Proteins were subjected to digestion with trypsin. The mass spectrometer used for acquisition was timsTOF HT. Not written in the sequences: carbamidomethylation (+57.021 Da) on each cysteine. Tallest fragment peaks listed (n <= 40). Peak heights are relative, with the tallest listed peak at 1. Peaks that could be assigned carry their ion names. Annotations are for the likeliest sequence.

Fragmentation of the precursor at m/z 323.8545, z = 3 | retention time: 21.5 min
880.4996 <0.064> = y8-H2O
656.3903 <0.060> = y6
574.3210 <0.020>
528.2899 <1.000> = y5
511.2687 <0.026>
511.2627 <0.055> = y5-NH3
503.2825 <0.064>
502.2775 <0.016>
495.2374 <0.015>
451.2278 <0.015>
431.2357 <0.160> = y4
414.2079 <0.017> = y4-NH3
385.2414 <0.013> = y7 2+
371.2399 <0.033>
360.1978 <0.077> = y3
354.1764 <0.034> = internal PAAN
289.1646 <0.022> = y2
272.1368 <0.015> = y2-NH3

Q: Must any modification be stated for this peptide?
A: No, none to report.

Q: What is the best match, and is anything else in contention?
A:
* AELKPAANR (secure, 99%)